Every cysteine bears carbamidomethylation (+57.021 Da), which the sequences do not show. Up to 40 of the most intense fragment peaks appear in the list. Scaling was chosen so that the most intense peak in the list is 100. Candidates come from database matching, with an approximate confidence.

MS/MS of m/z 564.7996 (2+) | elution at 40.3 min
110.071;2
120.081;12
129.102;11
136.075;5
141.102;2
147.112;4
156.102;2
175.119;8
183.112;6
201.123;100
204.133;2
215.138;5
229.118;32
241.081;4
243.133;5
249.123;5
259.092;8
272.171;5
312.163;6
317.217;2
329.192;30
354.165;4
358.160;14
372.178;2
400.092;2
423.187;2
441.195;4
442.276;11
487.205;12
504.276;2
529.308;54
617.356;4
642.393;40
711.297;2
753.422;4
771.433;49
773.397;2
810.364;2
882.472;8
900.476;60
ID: DLEELSLGPR (very strong, 99%)
Modifications: none | Calculated mass: 1127.5823 Da | Precursor error: +2.1 ppm | Protein's organism: Homo sapiens | Residues whose order the peaks leave open: D1-L2
Interpreted peaks: 175.119 is y1+, 201.123 is a2+, 215.138 is internal LE-CO, 229.118 is b2+, 241.081 is internal EE-H2O, 243.133 is internal LE, 259.092 is internal EE, 272.171 is y2+, 312.163 is y3-NH3+, 329.192 is y3+, 354.165 is internal LEE-H2O, 358.160 is b3+, 372.178 is internal LEE, 442.276 is y4+, 487.205 is b4+, 529.308 is y5+, 642.393 is y6+, 753.422 is y7-H2O+, 771.433 is y7+, 882.472 is y8-H2O+, 900.476 is y8+

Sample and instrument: Sample from Homo sapiens. Fragmentation was done with HCD.